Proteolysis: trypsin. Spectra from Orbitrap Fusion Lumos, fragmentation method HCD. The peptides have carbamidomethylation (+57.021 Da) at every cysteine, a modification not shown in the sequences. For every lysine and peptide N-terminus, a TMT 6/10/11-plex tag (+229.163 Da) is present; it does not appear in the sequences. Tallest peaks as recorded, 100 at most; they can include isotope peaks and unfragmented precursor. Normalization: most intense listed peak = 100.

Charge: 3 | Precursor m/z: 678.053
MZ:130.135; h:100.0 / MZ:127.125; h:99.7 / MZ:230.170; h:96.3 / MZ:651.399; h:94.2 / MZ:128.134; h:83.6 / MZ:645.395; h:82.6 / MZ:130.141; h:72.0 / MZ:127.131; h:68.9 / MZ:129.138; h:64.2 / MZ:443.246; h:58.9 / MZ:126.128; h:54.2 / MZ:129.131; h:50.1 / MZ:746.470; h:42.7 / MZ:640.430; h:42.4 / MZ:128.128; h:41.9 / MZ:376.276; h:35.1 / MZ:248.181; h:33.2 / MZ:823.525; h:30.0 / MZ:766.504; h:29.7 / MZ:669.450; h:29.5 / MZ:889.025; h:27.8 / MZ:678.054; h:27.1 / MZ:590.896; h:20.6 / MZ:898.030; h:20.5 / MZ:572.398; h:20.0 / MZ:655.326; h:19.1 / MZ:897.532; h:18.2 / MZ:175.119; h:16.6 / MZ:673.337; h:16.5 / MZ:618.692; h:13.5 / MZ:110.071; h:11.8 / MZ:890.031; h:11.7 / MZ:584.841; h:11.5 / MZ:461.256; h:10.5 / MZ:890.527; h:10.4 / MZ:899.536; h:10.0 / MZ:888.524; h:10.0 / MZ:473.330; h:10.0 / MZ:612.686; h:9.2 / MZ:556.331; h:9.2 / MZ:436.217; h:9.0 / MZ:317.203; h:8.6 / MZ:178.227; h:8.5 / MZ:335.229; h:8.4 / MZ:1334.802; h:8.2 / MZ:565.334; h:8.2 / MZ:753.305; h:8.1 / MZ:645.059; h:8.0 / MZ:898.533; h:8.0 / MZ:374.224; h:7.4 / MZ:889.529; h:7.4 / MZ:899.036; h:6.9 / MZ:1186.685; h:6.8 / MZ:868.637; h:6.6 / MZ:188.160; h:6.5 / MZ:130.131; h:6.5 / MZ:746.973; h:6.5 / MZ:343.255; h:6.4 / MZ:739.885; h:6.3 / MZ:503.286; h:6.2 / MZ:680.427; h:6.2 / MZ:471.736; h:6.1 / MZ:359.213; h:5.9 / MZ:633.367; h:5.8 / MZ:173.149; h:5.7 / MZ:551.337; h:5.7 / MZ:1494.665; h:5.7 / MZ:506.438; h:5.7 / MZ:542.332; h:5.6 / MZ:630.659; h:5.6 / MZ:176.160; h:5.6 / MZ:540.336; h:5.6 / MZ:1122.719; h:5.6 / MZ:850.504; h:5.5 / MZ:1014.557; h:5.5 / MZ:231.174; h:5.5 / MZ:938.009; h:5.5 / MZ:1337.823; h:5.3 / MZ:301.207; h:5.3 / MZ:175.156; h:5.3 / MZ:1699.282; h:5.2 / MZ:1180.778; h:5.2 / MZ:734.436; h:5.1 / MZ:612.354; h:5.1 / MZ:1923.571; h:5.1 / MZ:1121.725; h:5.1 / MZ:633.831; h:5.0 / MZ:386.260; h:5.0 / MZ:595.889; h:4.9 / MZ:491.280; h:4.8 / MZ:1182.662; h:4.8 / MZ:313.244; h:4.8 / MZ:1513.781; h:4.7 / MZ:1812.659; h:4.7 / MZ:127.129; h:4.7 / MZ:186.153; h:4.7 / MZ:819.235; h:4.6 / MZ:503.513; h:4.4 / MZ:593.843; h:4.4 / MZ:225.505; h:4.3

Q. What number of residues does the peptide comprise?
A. 13 residues in total.

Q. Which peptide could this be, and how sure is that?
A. {"SGS[Phospho]PDVKGPPPVK": "99%"}

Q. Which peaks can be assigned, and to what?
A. 126.128 reporter ion; 127.125 reporter ion; 127.129 reporter ion; 127.131 reporter ion; 128.128 reporter ion; 128.134 reporter ion; 129.131 reporter ion; 129.138 reporter ion; 130.131 reporter ion; 130.135 reporter ion; 130.141 reporter ion; 230.170 cleaved tag; 231.174 cleaved tag M+1; 317.203 b1+; 335.229 y4++; 374.224 b2+; 376.276 y1+; 443.246 b3-H3PO4+; 556.331 b7-H3PO4++; 572.398 y3+; 584.841 b8-H3PO4++; 590.896 y7++; 633.367 b9-H3PO4++; 633.831 b8++; 640.430 y8++; 645.395 prec-H3PO4+++; 655.326 b5-H3PO4+; 669.450 y4+; 678.054 prec+++; 746.470 y10++; 746.973 y10++ M+1; 753.305 b5+; 766.504 y5+; 823.525 y6+; 1180.778 y7+

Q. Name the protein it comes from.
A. DNA-binding protein SATB2 (Satb2, Q8VI24), residues 18 to 30.

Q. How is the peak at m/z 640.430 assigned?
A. mz=640.430; ion=y8++; description=the last 8 residues (VKGPPPVK), charge 2+

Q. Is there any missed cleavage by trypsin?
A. 1 (after K7).